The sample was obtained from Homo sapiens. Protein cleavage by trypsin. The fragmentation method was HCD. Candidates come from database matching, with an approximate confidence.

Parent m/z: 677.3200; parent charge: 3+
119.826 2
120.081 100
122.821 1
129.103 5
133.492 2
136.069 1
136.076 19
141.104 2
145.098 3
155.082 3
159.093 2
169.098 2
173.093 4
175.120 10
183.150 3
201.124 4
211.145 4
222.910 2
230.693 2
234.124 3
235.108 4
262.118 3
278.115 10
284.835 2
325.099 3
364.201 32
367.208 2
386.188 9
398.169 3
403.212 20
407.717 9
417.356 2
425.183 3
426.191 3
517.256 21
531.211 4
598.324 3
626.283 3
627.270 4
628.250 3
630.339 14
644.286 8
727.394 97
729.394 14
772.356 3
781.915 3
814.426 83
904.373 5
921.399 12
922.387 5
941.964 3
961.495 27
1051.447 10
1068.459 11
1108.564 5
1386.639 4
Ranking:
1. ATENDIYNFFSPLNPMR as its M+1 isotope, 0.70
2. ATENDIYN[+0.9840]FFSPLNPMR, 0.20
Deamidation and a 13C precursor both add about 1 Da.
Protein match: Heterogeneous nuclear ribonucleoprotein H2 (HNRNPH2, P55795)
Protein's organism: Homo sapiens
Labelled peaks for the leading candidate:
* 175.12 = y1
* 403.21 = y3
* 517.26 = y4
* 630.34 = y5
* 727.39 = y6
* 364.20 = y6²⁺
* 814.43 = y7
* 407.72 = y7²⁺
* 961.50 = y8
* 1108.56 = y9
* 173.09 = b2
* 531.21 = b5
* 644.29 = b6
* 921.40 = b8
* 1068.46 = b9
* 386.19 = y3-NH3
* 155.08 = b2-H2O
* 398.17 = b4-H2O
* 626.28 = b6-H2O
* 627.27 = b6-NH3
* 904.37 = b8-NH3
* 1051.45 = b9-NH3
* 145.10 = a2
* 183.15 = int PL-CO
* 211.15 = int PL
* 234.12 = int NF-CO
* 235.11 = int FS
* 262.12 = int NF
* 278.12 = int YN
* 425.18 = int YNF
* 120.08 = immonium F
* 136.08 = immonium Y